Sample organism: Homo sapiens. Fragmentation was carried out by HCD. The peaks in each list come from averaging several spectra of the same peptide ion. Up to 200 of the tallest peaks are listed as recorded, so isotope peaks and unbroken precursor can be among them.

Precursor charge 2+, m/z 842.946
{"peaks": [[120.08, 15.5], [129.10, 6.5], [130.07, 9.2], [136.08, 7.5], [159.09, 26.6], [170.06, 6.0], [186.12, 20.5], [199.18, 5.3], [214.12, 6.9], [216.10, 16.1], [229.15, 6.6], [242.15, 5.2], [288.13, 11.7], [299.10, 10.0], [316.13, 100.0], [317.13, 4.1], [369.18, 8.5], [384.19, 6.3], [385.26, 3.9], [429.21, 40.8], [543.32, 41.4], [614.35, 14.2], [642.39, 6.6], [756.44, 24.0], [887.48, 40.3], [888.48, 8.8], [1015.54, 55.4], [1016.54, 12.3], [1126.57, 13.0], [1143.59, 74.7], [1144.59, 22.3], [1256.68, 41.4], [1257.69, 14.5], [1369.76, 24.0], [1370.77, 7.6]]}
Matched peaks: 159.09 is W immonium, 186.12 is internal NV-CO, 214.12 is internal NV, 229.15 is y2, 242.15 is internal LQ, 288.13 is a2, 316.13 is b2, 317.13 is b2 isotope, 385.26 is y3, 429.21 is b3, 543.32 is y5, 642.39 is y6, 756.44 is y7, 887.48 is y8, 888.48 is y8 isotope, 1015.54 is y9, 1016.54 is y9 isotope, 1126.57 is y10-NH3, 1143.59 is y10, 1144.59 is y10 isotope, 1256.68 is y11, 1257.69 is y11 isotope, 1369.76 is y12, 1370.77 is y12 isotope
Putative IDs:
#1 WELLQQMNVGTRPI 99%
Chemical formula: C75H121N21O21S | Theoretical neutral mass: 1683.8767 Da | Share of listed intensity explained: 85% | Bond coverage: 10 of 13 | From protein: Keratin, type II cytoskeletal 2 epidermal (KRT2, P35908) | Taxon: Homo sapiens